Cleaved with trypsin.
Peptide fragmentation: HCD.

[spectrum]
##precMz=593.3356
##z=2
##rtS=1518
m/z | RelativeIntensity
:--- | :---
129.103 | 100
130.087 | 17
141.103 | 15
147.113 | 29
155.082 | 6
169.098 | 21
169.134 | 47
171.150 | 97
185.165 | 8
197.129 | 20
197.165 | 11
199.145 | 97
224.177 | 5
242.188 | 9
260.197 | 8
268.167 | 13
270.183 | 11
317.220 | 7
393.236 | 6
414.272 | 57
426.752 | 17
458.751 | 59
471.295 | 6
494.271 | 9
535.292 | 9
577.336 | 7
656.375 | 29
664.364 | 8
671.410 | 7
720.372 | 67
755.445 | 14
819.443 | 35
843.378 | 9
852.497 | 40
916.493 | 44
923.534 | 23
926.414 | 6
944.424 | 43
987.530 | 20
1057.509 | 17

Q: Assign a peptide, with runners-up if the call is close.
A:
#1 VVAPVGQM[Oxidation]QLK: very strong, 99%

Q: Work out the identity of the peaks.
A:
- y1-H2O, 129.10
- y1-NH3, 130.09
- internal AP-CO, 141.10
- y1, 147.11
- internal AP, 169.10
- internal PV-CO, 169.13
- a2, 171.15
- internal PV, 197.13
- b2, 199.15
- a3, 242.19
- y2, 260.20
- internal VAP, 268.17
- b3, 270.18
- y8-CH4SO++, 426.75
- y8++, 458.75
- y4-CH4SO, 471.30
- y9++, 494.27
- y4, 535.29
- y6-CH4SO, 656.38
- y6, 720.37
- y7-CH4SO, 755.45
- y7, 819.44
- y8-CH4SO, 852.50
- y8, 916.49
- y9-CH4SO, 923.53
- y9, 987.53

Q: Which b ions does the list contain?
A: b2 and b3.